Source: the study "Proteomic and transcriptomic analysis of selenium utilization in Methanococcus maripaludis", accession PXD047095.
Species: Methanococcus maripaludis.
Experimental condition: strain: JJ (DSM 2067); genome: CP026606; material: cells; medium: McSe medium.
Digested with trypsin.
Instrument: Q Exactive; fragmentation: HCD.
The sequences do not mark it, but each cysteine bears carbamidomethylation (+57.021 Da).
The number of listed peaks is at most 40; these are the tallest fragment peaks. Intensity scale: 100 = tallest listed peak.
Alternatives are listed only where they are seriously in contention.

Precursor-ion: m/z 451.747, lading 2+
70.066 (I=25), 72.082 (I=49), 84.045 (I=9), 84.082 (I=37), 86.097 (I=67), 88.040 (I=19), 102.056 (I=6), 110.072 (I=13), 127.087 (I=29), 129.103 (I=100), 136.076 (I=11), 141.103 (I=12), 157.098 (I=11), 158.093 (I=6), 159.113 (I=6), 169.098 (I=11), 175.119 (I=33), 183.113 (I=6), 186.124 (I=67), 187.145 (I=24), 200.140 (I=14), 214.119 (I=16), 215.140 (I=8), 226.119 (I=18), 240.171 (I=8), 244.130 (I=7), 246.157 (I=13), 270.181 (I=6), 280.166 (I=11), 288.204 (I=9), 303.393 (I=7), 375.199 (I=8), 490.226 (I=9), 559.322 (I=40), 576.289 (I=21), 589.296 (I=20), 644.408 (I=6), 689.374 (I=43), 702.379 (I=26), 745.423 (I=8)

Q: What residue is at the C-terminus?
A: Arginine, R.

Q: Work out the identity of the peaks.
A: y1 (175.119), y4 (576.289), y5 (689.374), b2 (214.119), y1-17 (158.093), a2 (186.124), immonium V (72.082), immonium L/I (86.097)

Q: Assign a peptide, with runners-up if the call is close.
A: NVINTWR
Estimated confidence: 0.90

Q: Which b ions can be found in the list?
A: b2.

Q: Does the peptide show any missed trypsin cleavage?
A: Count: 0.